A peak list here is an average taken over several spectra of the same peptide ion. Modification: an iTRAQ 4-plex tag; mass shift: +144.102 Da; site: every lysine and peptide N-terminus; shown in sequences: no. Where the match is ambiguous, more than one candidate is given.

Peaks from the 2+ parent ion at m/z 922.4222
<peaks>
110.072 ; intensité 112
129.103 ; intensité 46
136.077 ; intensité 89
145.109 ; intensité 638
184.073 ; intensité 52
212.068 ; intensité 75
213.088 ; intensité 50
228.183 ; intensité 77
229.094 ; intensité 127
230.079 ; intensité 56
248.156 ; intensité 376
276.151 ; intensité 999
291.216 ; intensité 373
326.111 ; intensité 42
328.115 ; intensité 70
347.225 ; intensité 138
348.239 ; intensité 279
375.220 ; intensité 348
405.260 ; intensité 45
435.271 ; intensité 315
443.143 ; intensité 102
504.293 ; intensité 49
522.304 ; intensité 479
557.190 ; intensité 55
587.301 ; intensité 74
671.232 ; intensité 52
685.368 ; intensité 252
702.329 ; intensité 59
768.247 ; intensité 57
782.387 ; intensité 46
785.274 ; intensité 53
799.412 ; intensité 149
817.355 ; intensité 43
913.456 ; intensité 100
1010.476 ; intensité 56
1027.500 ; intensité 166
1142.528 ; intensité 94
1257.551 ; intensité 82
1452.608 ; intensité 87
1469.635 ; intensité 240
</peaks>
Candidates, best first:
#1 MVPDDDNNNYSSGK [99%]
Mods: only the fixed ones
Molecular formula: C70[13C]6H118N20[15N]2O29S
Monoisotopic mass: 1842.8298 Da
Fragment ions: 136.08 (immonium Y) | 145.11 (cleaved tag) | 213.09 (internal-PD) | 229.09 (internal-NN) | 230.08 (internal-DN) | 248.16 (a1) | 276.15 (b1) | 291.22 (y1) | 328.12 (internal-PDD) | 347.23 (a2) | 348.24 (y2) | 375.22 (b2) | 435.27 (y3) | 443.14 (internal-PDDD) | 504.29 (y4-H2O) | 522.30 (y4) | 557.19 (internal-PDDDN) | 587.30 (b4) | 671.23 (internal-PDDDNN) | 685.37 (y5) | 702.33 (b5) | 782.39 (y6-NH3) | 799.41 (y6) | 817.36 (b6) | 913.46 (y7) | 1010.48 (y8-NH3) | 1027.50 (y8) | 1142.53 (y9) | 1257.55 (y10) | 1452.61 (y12-NH3) | 1469.64 (y12)

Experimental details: The sample was taken from Plasmodium falciparum. Method used for fragmentation: HCD.